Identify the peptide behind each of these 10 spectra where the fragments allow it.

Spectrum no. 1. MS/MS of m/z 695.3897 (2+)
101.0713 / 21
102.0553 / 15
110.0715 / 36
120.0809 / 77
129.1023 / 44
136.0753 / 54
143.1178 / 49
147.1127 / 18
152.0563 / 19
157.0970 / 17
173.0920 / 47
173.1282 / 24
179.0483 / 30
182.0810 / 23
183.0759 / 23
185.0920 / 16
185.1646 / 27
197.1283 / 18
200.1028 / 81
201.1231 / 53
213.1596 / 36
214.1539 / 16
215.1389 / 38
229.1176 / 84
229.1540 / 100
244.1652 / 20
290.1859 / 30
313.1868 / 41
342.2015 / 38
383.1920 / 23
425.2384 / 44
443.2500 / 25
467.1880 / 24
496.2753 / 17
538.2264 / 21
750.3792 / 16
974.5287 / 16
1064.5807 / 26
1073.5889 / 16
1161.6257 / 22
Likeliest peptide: AQLVVIAHDVDPI - 45%; something unlisted - 55%
Explained peaks:
  229.15 y2
  443.25 y4
  200.10 b2
  313.19 b3
  1161.63 b11
  425.24 y4-H2O
  183.08 b2-NH3
  467.19 HDVD internal
  101.07 imm Q
  110.07 imm H

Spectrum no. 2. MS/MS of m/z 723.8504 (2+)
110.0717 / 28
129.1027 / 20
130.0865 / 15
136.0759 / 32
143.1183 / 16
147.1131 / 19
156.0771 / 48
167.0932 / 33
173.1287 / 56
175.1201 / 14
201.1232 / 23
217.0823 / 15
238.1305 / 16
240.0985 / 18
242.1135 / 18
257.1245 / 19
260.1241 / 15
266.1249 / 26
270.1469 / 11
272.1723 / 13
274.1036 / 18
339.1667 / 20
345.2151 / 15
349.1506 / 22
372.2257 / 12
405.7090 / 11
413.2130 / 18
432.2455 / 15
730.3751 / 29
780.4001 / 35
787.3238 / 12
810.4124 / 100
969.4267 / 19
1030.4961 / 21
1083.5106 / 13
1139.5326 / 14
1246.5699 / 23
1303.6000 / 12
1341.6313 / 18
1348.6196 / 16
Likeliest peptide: QQVEQ[Ammonia-loss]APHSSPGAK - 35%; SLSEGYPTAQHEK - 20%; something unlisted - 45%
Explained peaks for the leading candidate:
  147.11 y1
  372.23 y4
  780.40 y8
  257.12 b2
  129.10 y1-H2O
  130.09 y1-NH3
  201.12 y2-NH3
  240.10 b2-NH3
  339.17 b3-NH3
  242.11 SPG internal
  110.07 imm H

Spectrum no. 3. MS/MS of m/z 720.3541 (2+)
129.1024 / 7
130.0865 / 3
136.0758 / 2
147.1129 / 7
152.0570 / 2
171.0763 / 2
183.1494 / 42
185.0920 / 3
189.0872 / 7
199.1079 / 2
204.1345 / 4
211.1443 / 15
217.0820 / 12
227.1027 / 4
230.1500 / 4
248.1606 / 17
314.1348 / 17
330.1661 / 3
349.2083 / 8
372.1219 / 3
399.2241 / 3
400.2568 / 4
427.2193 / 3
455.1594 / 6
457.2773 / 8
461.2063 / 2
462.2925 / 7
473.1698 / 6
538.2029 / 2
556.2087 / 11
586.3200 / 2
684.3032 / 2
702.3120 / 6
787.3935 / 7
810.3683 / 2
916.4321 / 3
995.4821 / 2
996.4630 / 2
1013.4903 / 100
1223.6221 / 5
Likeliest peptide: SEPIPESNE[Carbamidomethyl]GPVK - 25%; something unlisted - 75%
Explained peaks:
  147.11 y1
  400.26 y4
  586.32 y5
  787.39 y7
  916.43 y8
  1013.49 y9
  1223.62 y11
  217.08 b2
  314.13 b3
  427.22 b4
  129.10 y1-H2O
  130.09 y1-NH3
  995.48 y9-H2O
  996.46 y9-NH3
  189.09 a2
  399.22 a4
  183.15 PI-CO internal
  199.11 EP-CO internal
  211.14 PI internal
  227.10 EP internal

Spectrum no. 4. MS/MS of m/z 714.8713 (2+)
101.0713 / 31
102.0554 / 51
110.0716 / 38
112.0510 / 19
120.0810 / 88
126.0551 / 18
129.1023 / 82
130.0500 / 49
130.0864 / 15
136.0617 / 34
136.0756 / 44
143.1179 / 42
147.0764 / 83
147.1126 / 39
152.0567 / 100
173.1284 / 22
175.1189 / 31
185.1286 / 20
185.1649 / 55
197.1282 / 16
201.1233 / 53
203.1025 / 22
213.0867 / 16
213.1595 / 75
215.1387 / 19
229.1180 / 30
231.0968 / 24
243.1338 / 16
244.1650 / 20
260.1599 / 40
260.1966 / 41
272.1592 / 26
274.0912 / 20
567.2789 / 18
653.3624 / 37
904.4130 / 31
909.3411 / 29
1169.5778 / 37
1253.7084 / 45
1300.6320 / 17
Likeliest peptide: KGAAIEALNDGELQ - 60%; something unlisted - 40%
Explained peaks:
  147.08 y1
  260.16 y2
  1300.63 y13
  1169.58 b12
  130.05 y1-NH3
  243.13 y2-NH3
  101.07 imm Q
  102.06 imm E

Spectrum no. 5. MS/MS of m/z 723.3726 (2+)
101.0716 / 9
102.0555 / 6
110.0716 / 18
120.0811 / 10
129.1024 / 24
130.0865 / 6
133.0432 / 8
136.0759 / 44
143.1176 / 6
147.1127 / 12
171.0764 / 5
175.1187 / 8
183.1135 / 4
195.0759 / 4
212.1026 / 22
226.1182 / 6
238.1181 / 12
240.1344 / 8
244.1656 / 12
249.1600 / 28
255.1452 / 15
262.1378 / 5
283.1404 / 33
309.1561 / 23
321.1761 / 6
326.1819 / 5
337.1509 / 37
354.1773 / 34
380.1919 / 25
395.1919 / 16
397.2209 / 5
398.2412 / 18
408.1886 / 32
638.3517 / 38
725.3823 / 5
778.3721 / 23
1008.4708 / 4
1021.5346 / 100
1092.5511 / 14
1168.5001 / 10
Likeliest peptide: [Carbamidomethyl]-GPAAAPGAASPPAEPK - 55%; something unlisted - 45%
Explained peaks:
  147.11 y1
  244.17 y2
  638.35 y6
  725.38 y7
  1021.53 y11
  212.10 b2
  283.14 b3
  354.18 b4
  129.10 y1-H2O
  130.09 y1-NH3
  255.15 a3
  326.18 a4
  226.12 APG internal
  240.13 PAA internal
  395.19 PPAE internal
  102.06 imm E

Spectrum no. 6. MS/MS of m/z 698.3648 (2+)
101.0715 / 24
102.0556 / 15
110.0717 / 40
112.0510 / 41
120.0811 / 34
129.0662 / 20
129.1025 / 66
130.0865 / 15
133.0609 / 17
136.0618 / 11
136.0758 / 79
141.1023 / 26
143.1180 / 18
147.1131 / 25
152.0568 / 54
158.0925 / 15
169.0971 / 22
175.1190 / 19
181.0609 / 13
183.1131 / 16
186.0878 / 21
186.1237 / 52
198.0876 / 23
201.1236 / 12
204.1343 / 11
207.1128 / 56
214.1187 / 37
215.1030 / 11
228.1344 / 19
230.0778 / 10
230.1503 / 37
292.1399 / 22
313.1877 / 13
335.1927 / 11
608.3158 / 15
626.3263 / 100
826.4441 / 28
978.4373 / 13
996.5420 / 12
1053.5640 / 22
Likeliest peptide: GAVDGGLSIPH[Carbamidomethyl]STK - 75%; something unlisted - 25%
Explained peaks:
  147.11 y1
  335.19 y3
  626.33 y5
  826.44 y7
  996.54 y9
  1053.56 y10
  129.07 b2
  228.13 b3
  129.10 y1-H2O
  130.09 y1-NH3
  230.15 y2-H2O
  608.32 y5-H2O
  101.07 a2
  230.08 DGG internal
  110.07 imm H

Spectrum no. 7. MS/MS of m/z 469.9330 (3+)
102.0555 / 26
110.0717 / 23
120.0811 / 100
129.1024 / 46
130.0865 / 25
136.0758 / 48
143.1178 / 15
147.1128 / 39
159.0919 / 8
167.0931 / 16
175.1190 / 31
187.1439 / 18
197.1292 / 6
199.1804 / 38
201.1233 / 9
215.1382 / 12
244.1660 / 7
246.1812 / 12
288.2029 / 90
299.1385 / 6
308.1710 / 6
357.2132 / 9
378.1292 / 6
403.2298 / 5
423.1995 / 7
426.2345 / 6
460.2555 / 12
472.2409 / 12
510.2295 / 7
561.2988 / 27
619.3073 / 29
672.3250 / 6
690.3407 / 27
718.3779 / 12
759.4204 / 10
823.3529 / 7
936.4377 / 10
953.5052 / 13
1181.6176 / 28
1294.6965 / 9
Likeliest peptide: LLGHEVE[Carbamidomethyl]DVVIK - 20%; LLGHEVED[Carbamidomethyl]VVIK - 15%; something unlisted - 65%
Explained peaks for the leading candidate:
  147.11 y1
  759.42 y6
  1181.62 y10
  1294.70 y11
  129.10 y1-H2O
  130.09 y1-NH3
  199.18 a2
  308.17 LGH internal
  423.20 GHEV internal
  102.06 imm E
  110.07 imm H

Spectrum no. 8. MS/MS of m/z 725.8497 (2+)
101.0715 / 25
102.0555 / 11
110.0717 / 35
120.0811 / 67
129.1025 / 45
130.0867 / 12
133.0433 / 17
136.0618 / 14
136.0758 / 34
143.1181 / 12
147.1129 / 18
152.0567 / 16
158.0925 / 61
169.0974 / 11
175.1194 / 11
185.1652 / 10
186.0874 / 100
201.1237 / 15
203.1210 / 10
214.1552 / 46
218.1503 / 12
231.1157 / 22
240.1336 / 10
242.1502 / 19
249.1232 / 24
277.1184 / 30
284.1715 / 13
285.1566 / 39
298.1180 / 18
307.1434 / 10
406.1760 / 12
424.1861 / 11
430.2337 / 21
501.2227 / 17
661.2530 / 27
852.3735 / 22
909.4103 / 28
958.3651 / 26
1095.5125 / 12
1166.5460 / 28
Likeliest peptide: [Carbamidomethyl]-GAVASVTFDDFHK - 60%; something unlisted - 40%
Explained peaks:
  147.11 y1
  284.17 y2
  909.41 y7
  1095.51 y9
  1166.55 y10
  186.09 b2
  285.16 b3
  129.10 y1-H2O
  130.09 y1-NH3
  158.09 a2
  201.12 VT internal
  242.15 AVA internal
  249.12 TF internal
  110.07 imm H
  120.08 imm F

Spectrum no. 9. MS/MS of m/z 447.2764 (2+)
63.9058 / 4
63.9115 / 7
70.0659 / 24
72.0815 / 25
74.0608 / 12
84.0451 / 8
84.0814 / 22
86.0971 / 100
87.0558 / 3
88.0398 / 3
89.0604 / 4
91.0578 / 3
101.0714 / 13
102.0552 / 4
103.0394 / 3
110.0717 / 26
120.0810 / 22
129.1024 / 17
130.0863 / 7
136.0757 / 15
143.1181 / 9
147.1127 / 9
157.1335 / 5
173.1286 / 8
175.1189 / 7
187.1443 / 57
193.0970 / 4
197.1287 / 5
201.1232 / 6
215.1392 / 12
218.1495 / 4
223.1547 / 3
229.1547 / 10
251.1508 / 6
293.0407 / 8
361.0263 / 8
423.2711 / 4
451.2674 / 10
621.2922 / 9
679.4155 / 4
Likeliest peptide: unassigned

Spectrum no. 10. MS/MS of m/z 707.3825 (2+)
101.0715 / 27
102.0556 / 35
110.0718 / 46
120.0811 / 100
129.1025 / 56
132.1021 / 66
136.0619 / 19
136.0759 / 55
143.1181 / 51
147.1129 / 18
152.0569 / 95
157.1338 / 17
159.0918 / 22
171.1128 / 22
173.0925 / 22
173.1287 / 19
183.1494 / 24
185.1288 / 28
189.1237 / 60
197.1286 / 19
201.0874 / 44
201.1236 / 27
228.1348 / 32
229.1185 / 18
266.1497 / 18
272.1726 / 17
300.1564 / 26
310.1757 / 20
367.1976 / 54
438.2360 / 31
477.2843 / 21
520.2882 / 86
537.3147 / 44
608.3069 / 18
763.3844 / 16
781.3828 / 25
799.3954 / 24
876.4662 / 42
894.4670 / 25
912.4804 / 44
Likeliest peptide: IGGVQQDTILAEGL - 90%
Mods: none
Monoisotopic mass: 1412.7511 Da
Matched intensity: 33%
Backbone bonds with an ion: 6 of 13
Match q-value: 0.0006
Species: Mus musculus
Cleavage: one end was not made by the enzyme
Order not shown by the fragments: I1-G2, V4-T8, L10-E12
Explained peaks:
  132.10 y1
  189.12 y2
  171.11 b2
  228.13 b3
  799.40 b8
  912.48 b9
  300.16 y3-H2O
  438.24 b5-NH3
  781.38 b8-H2O
  894.47 b9-H2O
  143.12 a2
  101.07 imm Q
  102.06 imm E

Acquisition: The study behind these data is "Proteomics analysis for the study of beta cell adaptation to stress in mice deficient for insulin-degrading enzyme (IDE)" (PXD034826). The sample was sourced from Mus musculus. The digest was prepared with trypsin. Instrument | timsTOF. The peak lists were processed by MaxQuant, which moves fragments of known charge to their 1+ m/z.